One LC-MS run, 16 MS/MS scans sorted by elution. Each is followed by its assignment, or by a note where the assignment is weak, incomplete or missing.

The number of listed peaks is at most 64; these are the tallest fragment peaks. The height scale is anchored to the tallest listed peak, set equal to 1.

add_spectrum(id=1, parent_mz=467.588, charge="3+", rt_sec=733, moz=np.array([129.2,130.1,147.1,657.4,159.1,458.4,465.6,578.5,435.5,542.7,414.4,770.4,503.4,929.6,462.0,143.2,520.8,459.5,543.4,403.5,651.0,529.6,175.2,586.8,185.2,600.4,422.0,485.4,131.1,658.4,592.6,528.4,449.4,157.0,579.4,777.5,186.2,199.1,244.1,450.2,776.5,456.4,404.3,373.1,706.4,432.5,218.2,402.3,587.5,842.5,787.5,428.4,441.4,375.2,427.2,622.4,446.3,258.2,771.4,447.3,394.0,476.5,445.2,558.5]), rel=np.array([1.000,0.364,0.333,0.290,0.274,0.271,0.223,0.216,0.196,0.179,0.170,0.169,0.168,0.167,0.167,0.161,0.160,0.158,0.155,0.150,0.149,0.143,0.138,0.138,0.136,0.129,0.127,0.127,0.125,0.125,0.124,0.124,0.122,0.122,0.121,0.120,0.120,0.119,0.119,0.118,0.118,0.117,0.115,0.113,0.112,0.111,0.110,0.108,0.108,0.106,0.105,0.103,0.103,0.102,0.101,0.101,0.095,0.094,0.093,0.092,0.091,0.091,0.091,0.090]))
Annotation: b1 at 129.2, y1 at 147.1, b5 at 657.4, b6 at 770.4, y5 at 503.4, b2^2 at 143.2, b8^2 or y5-18 at 485.4, b5 iso1 at 658.4, b10^2 at 592.6, b4 at 528.4, y7^2 or y10^3 at 373.1, y2 at 218.2, b6 iso1 at 771.4
Top hit: (cam)-ARNEELKADVAK (possible); alternatively ARNE(cam)ELKADVAK (unlikely); alternatively ARNEE(cam)LKADVAK (unlikely)
The doubt is over which residue is modified.

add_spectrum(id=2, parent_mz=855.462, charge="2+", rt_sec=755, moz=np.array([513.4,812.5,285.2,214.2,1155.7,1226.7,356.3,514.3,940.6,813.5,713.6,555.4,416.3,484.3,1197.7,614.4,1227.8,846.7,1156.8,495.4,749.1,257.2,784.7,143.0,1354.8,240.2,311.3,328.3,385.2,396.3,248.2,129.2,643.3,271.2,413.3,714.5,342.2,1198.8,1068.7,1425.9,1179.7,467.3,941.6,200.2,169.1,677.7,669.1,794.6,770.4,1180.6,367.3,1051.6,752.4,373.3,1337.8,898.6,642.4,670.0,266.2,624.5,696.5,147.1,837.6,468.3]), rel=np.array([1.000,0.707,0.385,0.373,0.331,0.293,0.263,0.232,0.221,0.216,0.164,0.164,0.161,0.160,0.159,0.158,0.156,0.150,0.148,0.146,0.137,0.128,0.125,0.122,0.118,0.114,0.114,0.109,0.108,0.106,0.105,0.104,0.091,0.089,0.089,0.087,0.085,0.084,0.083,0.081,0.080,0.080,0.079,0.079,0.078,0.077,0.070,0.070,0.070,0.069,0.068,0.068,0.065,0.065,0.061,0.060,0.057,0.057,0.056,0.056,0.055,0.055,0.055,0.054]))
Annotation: y5 at 513.4, y8 at 812.5, b4 at 285.2, b3 at 214.2, y11 at 1155.7, y12 at 1226.7, b5 at 356.3, y5 iso1 at 514.3, y9 at 940.6, y8 iso1 at 813.5, y14^2 at 713.6, b7 at 555.4, y4 at 416.3, b6 at 484.3, b13 at 1197.7, y6 or a8 at 614.4, y12 iso1 at 1227.8, precursor-18^2 at 846.7, y11 iso1 at 1156.8, y5-18 at 495.4, y15^2 at 749.1, a4 at 257.2, y16^2 at 784.7, b2 at 143.0, y13 at 1354.8, a5 at 328.3, y2 at 248.2, y1-18 at 129.2, b13 iso1 at 1198.8, y10 at 1068.7, y14 at 1425.9, b13-18 at 1179.7, b6-17 at 467.3, y9 iso1 at 941.6, y13-18^2 at 669.1, y8-18 at 794.6, b9 at 770.4, y10-17 at 1051.6, b9-18 at 752.4, y13-17 at 1337.8, b10 at 898.6, b8 at 642.4, b8-18 at 624.5, b15^2 at 696.5, y1 at 147.1
Top hit: AAAAAQASQKPTTPPATK (confident)

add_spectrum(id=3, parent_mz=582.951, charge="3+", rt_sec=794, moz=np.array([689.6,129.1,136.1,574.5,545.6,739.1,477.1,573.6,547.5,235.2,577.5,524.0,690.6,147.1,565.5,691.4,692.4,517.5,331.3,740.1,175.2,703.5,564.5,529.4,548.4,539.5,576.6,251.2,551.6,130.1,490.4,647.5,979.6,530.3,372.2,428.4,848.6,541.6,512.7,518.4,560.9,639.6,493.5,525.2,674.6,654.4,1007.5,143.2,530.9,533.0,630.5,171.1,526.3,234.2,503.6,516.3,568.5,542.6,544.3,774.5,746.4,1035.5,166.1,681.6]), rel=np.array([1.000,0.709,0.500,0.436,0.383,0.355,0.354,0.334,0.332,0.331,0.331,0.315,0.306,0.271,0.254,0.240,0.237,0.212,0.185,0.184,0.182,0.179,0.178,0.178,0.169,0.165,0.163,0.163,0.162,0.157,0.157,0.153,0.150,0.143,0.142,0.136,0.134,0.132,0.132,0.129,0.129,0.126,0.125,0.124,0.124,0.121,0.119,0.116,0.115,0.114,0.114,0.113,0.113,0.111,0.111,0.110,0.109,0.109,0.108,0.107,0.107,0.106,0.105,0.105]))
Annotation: nothing assigned
Top hit: no confident match

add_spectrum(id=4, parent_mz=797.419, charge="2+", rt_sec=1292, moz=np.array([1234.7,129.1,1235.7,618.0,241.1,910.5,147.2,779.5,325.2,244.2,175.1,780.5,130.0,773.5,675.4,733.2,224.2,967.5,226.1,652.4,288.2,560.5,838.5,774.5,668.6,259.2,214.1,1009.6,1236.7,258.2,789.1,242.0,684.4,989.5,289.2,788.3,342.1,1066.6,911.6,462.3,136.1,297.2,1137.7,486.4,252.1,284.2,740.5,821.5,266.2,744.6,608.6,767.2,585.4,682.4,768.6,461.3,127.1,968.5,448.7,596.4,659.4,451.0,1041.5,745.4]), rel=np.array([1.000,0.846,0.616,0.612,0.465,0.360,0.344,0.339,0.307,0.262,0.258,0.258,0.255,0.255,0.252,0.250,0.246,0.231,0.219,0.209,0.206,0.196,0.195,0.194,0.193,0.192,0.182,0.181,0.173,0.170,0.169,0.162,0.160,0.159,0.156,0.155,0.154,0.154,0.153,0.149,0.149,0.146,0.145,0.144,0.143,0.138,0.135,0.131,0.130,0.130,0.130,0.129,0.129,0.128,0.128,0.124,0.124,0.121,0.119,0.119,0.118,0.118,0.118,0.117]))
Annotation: y11 at 1234.7, y1-18 at 129.1, y11 iso1 at 1235.7, y11^2 at 618.0, b2-18 at 241.1, y8 at 910.5, y1 at 147.2, y7 at 773.5, y10-18^2 or y5 at 560.5, y12^2 at 668.6, b2 at 259.2, y9 at 1009.6, b6 at 684.4, b3-18 at 342.1, y8 iso1 at 911.6, y10 at 1137.7, b7 at 821.5, b5 at 585.4, y4 at 461.3, y6 at 659.4
Top hit: (cam)-NSTPQVHNVVNTVK (likely)

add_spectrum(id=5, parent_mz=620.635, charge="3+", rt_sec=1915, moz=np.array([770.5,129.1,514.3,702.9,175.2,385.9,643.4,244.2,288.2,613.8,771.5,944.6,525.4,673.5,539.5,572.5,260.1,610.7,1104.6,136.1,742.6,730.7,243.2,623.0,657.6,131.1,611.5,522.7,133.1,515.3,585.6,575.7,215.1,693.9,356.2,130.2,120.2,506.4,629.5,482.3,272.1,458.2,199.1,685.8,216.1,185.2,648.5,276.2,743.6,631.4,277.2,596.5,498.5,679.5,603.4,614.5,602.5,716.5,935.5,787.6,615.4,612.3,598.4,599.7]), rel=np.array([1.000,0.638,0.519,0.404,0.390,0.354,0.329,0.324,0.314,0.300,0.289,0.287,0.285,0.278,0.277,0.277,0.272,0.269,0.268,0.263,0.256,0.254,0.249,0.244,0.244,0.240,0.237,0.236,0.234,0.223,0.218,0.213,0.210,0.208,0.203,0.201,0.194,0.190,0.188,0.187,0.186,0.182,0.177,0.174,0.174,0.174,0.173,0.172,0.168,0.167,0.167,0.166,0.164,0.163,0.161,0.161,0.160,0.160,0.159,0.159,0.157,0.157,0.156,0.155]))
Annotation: y5 at 514.3, y1 at 175.2, y6 or b5 at 643.4, b2 at 288.2, y9 at 944.6, y12^2 at 673.5, a2 at 260.1, y10 at 1104.6, y13^2 at 730.7, a1 at 131.1, y2-17 at 215.1
Top hit: (cam)-TEINQLC(cam)SDVEPGKGR (possible); alternatively TE(cam)INQLC(cam)SDVEPGKGR (unlikely)
The doubt is over which residue is modified.

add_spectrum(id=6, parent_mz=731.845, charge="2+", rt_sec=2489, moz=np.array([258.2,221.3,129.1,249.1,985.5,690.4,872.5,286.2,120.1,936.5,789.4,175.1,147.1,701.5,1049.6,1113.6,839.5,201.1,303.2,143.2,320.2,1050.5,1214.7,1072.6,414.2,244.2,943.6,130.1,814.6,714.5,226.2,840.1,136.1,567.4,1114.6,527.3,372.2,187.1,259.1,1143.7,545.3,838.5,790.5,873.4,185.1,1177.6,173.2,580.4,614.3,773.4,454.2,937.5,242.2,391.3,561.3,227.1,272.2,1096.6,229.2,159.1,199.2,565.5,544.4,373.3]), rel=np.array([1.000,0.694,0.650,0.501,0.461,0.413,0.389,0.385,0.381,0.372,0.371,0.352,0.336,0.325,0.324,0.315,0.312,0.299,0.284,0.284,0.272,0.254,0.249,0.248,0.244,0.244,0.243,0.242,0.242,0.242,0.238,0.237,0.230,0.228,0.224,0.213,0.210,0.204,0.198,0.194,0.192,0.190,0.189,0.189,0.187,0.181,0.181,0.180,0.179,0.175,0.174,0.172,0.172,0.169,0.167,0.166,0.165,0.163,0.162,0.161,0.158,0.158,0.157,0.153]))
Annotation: a2 at 258.2, y5 at 690.4, b2 at 286.2, y7 at 936.5, y6 at 789.4, y1 at 175.1, y8 at 1049.6, y2 at 303.2, y8 iso1 at 1050.5, b3 at 414.2, b4 at 527.3, y6 iso1 at 790.5, y9 at 1177.6, b1 at 173.2, b6 at 773.4, y7 iso1 at 937.5, y4 at 561.3
Top hit: (cam)-DLQLM(ox)VEEEQR (likely); alternatively D(cam)LQLM(ox)VEEEQR (unlikely)
The doubt is over which residue is modified.

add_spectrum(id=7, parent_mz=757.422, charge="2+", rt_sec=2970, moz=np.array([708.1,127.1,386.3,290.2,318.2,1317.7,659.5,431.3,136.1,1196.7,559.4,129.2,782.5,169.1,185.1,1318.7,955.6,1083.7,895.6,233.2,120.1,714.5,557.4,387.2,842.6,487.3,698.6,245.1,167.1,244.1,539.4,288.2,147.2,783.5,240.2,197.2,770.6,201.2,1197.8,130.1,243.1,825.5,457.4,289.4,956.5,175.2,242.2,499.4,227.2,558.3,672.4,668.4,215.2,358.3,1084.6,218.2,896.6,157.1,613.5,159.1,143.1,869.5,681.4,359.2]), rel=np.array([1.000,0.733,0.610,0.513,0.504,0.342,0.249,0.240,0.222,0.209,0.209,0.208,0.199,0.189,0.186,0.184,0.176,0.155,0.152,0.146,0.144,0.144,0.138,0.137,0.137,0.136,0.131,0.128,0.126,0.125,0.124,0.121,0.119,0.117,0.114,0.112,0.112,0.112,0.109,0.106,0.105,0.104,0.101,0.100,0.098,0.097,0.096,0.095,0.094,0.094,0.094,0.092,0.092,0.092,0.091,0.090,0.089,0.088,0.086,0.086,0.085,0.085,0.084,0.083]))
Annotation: a1 at 127.1, y4 at 386.3, a2 at 290.2, b2 at 318.2, b3 at 431.3, imm(Y) at 136.1, y11 at 1196.7, b4 at 559.4, y1-18 at 129.2, b6-18 at 782.5, y9 at 955.6, y10 at 1083.7, y7 at 714.5, y4 iso1 at 387.2, y8 at 842.6, y1 at 147.2, y2-17 at 201.2, y11 iso1 at 1197.8, y8-17 at 825.5, y9 iso1 at 956.5, y5 at 499.4, b5 at 672.4, y10 iso1 at 1084.6, y2 at 218.2, y6 at 613.5
Top hit: (cam)-PYLQIQTNIPAAK (likely)

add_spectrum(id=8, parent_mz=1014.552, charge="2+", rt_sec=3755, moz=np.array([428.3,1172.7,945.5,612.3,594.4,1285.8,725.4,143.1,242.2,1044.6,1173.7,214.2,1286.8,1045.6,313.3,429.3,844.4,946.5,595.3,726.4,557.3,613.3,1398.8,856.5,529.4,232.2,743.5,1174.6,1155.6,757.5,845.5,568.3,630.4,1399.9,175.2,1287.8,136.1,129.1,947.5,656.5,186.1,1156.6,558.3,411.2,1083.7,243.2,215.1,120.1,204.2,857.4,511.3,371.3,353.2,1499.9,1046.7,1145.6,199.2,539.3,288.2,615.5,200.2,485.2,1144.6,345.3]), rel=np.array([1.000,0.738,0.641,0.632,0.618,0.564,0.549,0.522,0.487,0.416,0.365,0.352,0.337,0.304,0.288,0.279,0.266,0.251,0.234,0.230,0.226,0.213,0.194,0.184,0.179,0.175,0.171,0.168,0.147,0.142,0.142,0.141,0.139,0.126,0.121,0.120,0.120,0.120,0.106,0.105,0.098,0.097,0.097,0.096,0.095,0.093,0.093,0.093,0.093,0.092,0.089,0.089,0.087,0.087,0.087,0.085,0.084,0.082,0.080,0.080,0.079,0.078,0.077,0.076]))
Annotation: y4 at 428.3, y11 at 1172.7, y9 at 945.5, b6-18 at 612.3, y12 at 1285.8, b7-18 at 725.4, a1 at 143.1, b2 at 242.2, y10 at 1044.6, y11 iso1 at 1173.7, a2 or y2-18 at 214.2, y12 iso1 at 1286.8, y10 iso1 at 1045.6, b3 at 313.3, y4 iso1 at 429.3, y8 at 844.4, y9 iso1 at 946.5, b7-18 iso1 at 726.4, y5 at 557.3, b6-18 iso1 at 613.3, y13 at 1398.8, b8 at 856.5, b5 at 529.4, y2 at 232.2, b7 at 743.5, y11-17 at 1155.6, y7 at 757.5, y8 iso1 at 845.5, b6 at 630.4, y13 iso1 at 1399.9, y1 at 175.2, y6 at 656.5, y11-17 iso1 at 1156.6, y5 iso1 at 558.3, y4-17 or b4-17 at 411.2, b10 at 1083.7, b8 iso1 at 857.4, b5-18 at 511.3, y14 at 1499.9, y5-18 at 539.3
Top hit: (cam)-IAADTTLLQVTSTVEPVGR (possible)

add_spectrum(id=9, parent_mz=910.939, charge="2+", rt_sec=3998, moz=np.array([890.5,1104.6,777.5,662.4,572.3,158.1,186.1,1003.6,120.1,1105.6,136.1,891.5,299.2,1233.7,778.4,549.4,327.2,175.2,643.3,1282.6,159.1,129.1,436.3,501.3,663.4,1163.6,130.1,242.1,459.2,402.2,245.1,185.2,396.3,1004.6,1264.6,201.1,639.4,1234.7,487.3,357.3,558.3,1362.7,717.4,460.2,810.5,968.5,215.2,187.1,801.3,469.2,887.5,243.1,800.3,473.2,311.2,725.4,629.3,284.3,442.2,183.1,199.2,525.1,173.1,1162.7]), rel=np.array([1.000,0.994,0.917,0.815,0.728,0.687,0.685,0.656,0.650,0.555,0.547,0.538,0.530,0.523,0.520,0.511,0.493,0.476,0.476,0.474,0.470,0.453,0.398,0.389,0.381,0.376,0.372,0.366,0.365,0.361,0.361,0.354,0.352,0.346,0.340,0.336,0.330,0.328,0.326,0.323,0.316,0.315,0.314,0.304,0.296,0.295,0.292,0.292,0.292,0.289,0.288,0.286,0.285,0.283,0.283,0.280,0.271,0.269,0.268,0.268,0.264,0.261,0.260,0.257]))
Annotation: y7 at 890.5, y9 at 1104.6, y6 at 777.5, y5 at 662.4, a2 at 158.1, b2 at 186.1, y8 at 1003.6, y9 iso1 at 1105.6, y7 iso1 at 891.5, y10 at 1233.7, y6 iso1 at 778.4, y4 at 549.4, y1 at 175.2, y3 at 436.3, y5 iso1 at 663.4, b5 at 459.2, y8 iso1 at 1004.6, y10 iso1 at 1234.7, y11 at 1362.7, b7 at 717.4, a3 at 215.2, b8-17 at 801.3, b3 at 243.1, b8-18 at 800.3, b5-17 at 442.2
Top hit: (cam)-GAGTDEETLIDILC(cam)TR (possible)

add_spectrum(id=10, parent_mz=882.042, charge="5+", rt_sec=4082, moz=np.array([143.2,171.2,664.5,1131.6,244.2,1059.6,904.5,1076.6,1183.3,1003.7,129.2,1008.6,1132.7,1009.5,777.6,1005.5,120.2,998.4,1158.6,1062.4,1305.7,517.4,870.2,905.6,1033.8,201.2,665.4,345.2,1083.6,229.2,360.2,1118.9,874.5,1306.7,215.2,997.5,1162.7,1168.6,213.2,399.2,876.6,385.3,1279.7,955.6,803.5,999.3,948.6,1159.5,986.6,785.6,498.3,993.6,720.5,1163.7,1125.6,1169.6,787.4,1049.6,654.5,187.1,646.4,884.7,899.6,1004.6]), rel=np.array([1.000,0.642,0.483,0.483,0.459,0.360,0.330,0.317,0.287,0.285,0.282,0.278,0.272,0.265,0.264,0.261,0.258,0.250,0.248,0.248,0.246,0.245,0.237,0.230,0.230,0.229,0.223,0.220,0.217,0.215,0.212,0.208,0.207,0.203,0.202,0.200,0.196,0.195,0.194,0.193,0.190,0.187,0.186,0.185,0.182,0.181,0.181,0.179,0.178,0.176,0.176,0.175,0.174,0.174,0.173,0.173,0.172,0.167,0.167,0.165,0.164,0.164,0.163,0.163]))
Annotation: nothing assigned
Top hit: not identified

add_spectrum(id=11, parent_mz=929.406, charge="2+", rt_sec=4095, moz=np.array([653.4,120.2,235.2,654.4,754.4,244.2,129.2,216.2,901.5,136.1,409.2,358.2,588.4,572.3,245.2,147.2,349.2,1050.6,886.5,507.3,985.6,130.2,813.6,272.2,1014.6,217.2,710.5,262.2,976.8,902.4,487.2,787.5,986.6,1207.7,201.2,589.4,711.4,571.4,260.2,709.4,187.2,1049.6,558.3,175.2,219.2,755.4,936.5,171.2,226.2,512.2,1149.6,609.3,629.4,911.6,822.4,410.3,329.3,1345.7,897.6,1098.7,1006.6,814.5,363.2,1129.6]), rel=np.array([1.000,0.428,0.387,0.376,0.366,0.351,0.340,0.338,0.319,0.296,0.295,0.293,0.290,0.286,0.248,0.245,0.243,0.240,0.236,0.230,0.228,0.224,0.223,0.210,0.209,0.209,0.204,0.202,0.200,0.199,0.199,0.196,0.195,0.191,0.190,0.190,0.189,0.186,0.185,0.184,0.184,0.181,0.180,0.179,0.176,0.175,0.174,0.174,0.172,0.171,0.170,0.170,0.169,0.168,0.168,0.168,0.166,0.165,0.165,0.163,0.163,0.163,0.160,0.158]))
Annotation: y5 at 653.4, b2 at 235.2, y5 iso1 at 654.4, y6 at 754.4, y2-18 at 244.2, y1-18 at 129.2, y7 at 901.5, imm(Y) at 136.1, y3 at 409.2, y1 at 147.2, b3 at 349.2, y8 at 1014.6, y2 at 262.2, y7 iso1 at 902.4, y6 iso1 at 755.4, b4 at 512.2, b5-18 at 609.3, y11 at 1345.7, y9 at 1129.6
Top hit: M(ox)SNYDTDIFTPFFDK at M+1 (confident)

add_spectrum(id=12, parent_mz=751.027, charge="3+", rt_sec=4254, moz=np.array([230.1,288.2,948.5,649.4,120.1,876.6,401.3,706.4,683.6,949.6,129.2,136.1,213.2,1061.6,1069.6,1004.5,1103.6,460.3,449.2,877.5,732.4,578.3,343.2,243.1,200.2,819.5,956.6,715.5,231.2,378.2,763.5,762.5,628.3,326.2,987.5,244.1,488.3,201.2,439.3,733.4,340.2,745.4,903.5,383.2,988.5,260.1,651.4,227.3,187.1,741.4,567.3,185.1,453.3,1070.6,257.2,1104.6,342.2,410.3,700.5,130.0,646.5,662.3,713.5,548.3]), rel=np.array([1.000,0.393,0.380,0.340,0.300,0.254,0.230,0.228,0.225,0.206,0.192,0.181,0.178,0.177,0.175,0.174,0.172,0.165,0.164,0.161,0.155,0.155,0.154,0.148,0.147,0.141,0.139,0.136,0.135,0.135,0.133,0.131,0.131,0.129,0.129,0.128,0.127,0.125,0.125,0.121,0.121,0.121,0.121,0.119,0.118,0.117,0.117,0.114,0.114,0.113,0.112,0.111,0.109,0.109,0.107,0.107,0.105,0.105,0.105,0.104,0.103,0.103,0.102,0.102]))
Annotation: b2 at 288.2, b8 at 948.5, y6 at 649.4, imm(F) at 120.1, y8 at 876.6, b3 at 401.3, b8 iso1 at 949.6, y1-18 at 129.2, y9 at 1004.5, y10 at 1103.6, y4 at 449.2, y5 at 578.3, y3 at 378.2, b6 at 763.5, y7 at 762.5, y9-17 at 987.5, b3-18 at 383.2, a2 at 260.1, y10 iso1 at 1104.6, b5 at 662.3, b4 at 548.3
Top hit: (cam)-DDLFNTNASIVQNLAEAC(cam)AK (likely)

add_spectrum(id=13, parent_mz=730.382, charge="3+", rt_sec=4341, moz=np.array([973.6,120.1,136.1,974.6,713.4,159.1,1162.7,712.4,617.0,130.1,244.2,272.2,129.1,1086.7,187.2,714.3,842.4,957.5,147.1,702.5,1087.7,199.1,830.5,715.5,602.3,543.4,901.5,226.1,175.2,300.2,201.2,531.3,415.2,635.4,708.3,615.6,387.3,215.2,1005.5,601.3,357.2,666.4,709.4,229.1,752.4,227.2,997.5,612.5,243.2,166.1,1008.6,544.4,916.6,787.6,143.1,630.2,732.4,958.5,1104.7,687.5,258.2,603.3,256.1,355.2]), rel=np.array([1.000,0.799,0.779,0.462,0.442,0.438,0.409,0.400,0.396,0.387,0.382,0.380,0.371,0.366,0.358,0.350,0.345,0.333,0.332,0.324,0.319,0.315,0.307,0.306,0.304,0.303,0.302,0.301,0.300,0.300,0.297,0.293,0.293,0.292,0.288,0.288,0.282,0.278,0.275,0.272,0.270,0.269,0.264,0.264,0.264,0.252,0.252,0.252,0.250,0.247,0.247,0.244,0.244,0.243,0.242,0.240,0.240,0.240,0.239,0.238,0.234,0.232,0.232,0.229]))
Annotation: a2 at 159.1, a3 at 272.2, b2 at 187.2, y10 at 957.5, y14^2 at 702.5, y7 at 715.5, y6 at 602.3, y1 at 175.2, b3 at 300.2, y5 at 531.3, y8^2 at 415.2, b4 at 357.2, y2-17 at 229.1, y15^2 at 752.4, y18^2 at 916.6, y10 iso1 at 958.5, y11 at 1104.7
Top hit: DALGLSEVSVLM(ox)GANLAGEVAR at M+1 (confident)

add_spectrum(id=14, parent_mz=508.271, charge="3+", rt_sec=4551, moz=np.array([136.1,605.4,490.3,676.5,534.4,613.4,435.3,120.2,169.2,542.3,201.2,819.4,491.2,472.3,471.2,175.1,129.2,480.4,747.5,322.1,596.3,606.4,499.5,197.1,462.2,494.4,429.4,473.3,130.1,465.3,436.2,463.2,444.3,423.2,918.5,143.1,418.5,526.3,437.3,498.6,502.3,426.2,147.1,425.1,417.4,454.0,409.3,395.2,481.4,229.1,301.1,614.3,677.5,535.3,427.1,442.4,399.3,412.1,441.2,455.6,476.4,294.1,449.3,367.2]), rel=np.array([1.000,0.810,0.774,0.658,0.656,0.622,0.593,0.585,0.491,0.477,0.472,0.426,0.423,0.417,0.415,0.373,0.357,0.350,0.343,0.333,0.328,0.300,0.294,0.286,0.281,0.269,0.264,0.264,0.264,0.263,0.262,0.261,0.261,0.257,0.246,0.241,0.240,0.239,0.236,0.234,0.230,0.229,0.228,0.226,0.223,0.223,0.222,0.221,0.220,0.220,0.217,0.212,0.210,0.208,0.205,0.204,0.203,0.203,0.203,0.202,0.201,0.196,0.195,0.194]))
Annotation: imm(Y) at 136.1, y5 at 605.4, y6 at 676.5, y4 at 534.4, b6 at 613.4, y3 at 435.3, imm(F) at 120.2, b5 at 542.3, b4 at 471.2, y1 at 175.1, y7 at 747.5, y2 at 322.1, b6-17 at 596.3, y5 iso1 at 606.4, b9 at 918.5, precursor-18^3 at 502.3, b2 at 301.1, b6 iso1 at 614.3, y6 iso1 at 677.5, y4 iso1 at 535.3
Top hit: (cam)-NEGIAAYAAAVLFR (possible); alternatively NE(cam)GIAAYAAAVLFR (unlikely)
The doubt is over which residue is modified.

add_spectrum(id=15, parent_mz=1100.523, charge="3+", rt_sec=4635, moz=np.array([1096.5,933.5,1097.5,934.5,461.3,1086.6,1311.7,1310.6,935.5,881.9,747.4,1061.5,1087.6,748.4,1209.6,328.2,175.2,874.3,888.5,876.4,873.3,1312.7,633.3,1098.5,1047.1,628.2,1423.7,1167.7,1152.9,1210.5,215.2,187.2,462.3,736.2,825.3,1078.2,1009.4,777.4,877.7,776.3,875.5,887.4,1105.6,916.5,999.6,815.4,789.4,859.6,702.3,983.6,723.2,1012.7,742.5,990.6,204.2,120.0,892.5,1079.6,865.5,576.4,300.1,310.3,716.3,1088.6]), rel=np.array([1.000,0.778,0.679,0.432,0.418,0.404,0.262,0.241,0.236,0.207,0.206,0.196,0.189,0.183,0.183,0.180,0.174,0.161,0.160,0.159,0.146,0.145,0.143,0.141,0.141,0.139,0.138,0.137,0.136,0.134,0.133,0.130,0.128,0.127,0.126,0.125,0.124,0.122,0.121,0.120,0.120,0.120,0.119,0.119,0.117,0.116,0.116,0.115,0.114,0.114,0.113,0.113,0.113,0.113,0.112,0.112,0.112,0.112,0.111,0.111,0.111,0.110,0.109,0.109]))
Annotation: y10 at 1096.5, y9 at 933.5, y10 iso1 at 1097.5, y9 iso1 at 934.5, y4 at 461.3, y12 at 1310.6, b17^2 at 881.9, b7 or y7 at 747.4, b9 at 1061.5, y11 at 1209.6, b3 at 328.2, y1 at 175.2, y8 at 876.4, y6 or b6 at 633.3, y13 at 1423.7, y11 iso1 at 1210.5, b2 at 215.2, a2 at 187.2, y4 iso1 at 462.3, y9-17 at 916.5, imm(F) at 120.0, y5 or b5 at 576.4, b3-18 at 310.3
Top hit: VDIFTGNQWGAGTDSNVLLTIYGENGDTGQR at M+1 (probable)

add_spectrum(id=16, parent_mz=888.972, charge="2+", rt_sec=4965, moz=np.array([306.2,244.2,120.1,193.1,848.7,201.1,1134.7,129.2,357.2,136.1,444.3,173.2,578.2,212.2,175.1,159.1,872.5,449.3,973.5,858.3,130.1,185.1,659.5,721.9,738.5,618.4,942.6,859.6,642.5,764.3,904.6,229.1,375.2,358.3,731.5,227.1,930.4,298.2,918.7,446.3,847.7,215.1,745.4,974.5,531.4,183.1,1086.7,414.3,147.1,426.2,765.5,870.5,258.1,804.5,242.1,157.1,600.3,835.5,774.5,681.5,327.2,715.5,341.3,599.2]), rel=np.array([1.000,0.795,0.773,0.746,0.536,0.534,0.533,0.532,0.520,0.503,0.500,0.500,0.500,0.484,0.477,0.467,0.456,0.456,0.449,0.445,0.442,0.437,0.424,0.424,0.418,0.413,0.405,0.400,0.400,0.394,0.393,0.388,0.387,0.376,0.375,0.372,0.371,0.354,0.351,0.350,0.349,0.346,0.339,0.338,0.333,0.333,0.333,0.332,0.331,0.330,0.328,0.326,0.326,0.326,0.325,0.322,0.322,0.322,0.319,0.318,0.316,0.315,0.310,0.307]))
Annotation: a2 at 306.2, a1 at 193.1, imm(Y) at 136.1, b4 at 578.2, b3 at 449.3, y9 at 973.5, y6 at 618.4, y3 at 375.2, y7 at 731.5, y9 iso1 at 974.5, y5 at 531.4, y10 at 1086.7, y1 at 147.1, b6 at 804.5
Top hit: (cam)-YLDELLNQLSGVVEK (likely)

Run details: organism=Exaiptasia diaphana. Host fraction separated from symbionts by centrifugation, freeze-dried; proteins from metabolite-extraction pellet by filter-aided prep (SDC, reduction, alkylation, trypsin), C18 desalting; nanoLC C18 gradient, Orbitrap Fusion Lumos DDA top-20 HCD, ion-trap MS2. The peptides result from digestion with trypsin. Spectra were acquired by HCD fragmentation; the instrument was Orbitrap Fusion Lumos. MS2 resolution: low (0.5 m/z tolerance).